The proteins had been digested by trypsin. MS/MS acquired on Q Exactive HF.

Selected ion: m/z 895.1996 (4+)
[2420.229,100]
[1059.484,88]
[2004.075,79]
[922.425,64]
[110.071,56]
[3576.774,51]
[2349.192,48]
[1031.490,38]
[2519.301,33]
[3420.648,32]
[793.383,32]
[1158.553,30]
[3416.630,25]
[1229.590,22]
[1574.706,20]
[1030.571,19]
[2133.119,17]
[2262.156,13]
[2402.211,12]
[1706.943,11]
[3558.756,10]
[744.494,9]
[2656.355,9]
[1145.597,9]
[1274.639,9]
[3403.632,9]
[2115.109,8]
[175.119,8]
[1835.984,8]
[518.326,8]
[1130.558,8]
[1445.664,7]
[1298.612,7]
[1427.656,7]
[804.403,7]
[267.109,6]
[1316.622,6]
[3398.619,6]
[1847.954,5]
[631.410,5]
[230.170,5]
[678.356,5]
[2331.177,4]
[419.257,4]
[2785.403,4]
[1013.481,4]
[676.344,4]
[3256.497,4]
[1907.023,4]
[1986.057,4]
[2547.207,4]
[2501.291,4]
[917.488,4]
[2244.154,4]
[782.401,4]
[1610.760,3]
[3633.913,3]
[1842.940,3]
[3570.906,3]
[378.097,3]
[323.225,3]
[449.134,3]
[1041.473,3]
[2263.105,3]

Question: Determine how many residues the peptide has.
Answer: The peptide is 25 residues long.

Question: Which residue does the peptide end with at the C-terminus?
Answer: R, arginine.

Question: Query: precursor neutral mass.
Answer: A neutral mass of 3576.769 Da follows from (m/z − 1.00728) × 4.

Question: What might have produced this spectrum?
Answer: [TMTpro]-NVC[Carbamidomethyl]DEHVASEEPAEK[TMTpro]EDLLQQMLER (99%)

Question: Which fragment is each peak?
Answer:
| m/z | ion |
|---|---|
| 110.071 | Imm-H |
| 175.119 | y(1) |
| 267.109 | EH internal |
| 419.257 | b(1) |
| 518.326 | b(2) |
| 676.344 | y(5) |
| 678.356 | b(3) |
| 793.383 | b(4) |
| 804.403 | y(6) |
| 917.488 | y(7) |
| 922.425 | b(5) |
| 1030.571 | y(8) |
| 1031.490 | a(6) |
| 1041.473 | b(6)-H2O |
| 1059.484 | b(6) |
| 1130.558 | a(7) |
| 1145.597 | y(9) |
| 1158.553 | b(7) |
| 1229.590 | b(8) |
| 1274.639 | y(10) |
| 1298.612 | b(9)-H2O |
| 1316.622 | b(9) |
| 1427.656 | b(10)-H2O |
| 1445.664 | b(10) |
| 1574.706 | b(11) |
| 1706.943 | y(11) |
| 1835.984 | y(12) |
| 1907.023 | y(13) |
| 1986.057 | y(14)-H2O |
| 2004.075 | y(14) |
| 2115.109 | y(15)-H2O |
| 2133.119 | y(15) |
| 2244.154 | y(16)-H2O |
| 2262.156 | y(16) |
| 2331.177 | y(17)-H2O |
| 2349.192 | y(17) |
| 2402.211 | y(18)-H2O |
| 2420.229 | y(18) |
| 2501.291 | y(19)-H2O |
| 2519.301 | y(19) |
| 2656.355 | y(20) |
| 2785.403 | y(21) |

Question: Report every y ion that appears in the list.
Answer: y1, y5, y6, y7, y8, y9, y10, y11, y12, y13, y14, y15, y16, y17, y18, y19, y20 and y21.

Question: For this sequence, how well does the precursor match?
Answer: Theoretical m/z 895.1994; mass error +0.2 ppm.

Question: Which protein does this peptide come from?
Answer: Chloride channel protein (Clcn6, A6IU39), residues 689 to 713.

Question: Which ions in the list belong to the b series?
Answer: b1, b2, b3, b4, b5, b6, b7, b8, b9, b10 and b11.